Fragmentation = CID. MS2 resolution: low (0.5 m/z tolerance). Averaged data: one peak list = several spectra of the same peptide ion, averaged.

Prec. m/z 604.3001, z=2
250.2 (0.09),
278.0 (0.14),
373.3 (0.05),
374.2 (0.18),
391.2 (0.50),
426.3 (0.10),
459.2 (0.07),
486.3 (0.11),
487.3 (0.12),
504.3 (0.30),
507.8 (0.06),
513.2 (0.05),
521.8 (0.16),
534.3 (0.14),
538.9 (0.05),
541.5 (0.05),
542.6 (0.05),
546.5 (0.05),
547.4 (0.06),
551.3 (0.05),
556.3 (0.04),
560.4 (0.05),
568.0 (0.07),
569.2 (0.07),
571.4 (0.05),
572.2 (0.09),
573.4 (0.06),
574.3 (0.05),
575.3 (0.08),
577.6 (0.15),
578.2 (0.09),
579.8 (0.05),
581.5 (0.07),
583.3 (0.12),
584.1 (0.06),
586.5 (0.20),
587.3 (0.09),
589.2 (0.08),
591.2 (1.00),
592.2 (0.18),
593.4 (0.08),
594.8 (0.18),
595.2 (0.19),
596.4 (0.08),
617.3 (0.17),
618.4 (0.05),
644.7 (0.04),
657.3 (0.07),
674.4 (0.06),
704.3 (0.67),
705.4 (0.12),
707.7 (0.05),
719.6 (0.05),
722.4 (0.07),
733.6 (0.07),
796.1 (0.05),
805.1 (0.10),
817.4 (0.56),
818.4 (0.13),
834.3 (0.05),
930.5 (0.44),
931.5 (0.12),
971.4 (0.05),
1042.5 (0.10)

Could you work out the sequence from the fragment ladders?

The precursor at m/z 604.3001, charge 2+, has a neutral mass of 1206.586 Da.

Stepping through the y ions from the C-terminus, beginning from water plus a proton (19.018):
y ion 534.3: +515.3 = a gap (residues unknown)
y ion 591.2: +56.9 = G
y ion 704.3: +113.1 = L/I
y ion 817.4: +113.1 = L/I
y ion 930.5: +113.1 = L/I
Interval from the last y ion to the full peptide (MH+): 277.1 = maybe N + Y; order not shown

b ions read from the N-terminal end; the starting point is a proton (1.007):
b2 278.0: +277.0 = maybe N + Y; order not shown
b3 391.2: +113.2 = L/I
b4 504.3: +113.1 = L/I
b5 617.3: +113.0 = L/I
b6 674.4: +57.1 = G
b ion 834.3: +159.9 = maybe C + G; order not shown
b ion 971.4: +137.1 = H
b ion 1042.5: +71.1 = A
Delta (MH+ - H2O - last b): 147.1 = F

Sequence with mass gaps: [277.0]LLLG[159.9]HAF. Each L may be isoleucine.

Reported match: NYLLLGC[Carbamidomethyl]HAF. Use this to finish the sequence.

277.0 = NY (calculated 277.106)
159.9 = C[Carbamidomethyl] (calculated 160.031)
Whole peptide: calculated 1206.586 Da, measured 1206.586.

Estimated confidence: 0.99
Peak annotations: y5 = 591.2; y6 = 704.3; y7 = 817.4; b3 = 391.2; y8 = 930.5; b4 = 504.3; prec-H2O(2+) = 595.2; y5 isotope = 592.2; y3 or b3-NH3 = 374.2; b5 = 617.3; b9(2+) = 521.8; y4 = 534.3; b2 = 278.0; y7 isotope = 818.4; b4-NH3 = 487.3; y6 isotope = 705.4; y8 isotope = 931.5; b4-H2O = 486.3; b9 = 1042.5; a2 = 250.2; b6-NH3 = 657.3; y9(2+) = 547.4; b6 = 674.4; b7 = 834.3; b3-H2O = 373.3; b8 = 971.4; b5 isotope = 618.4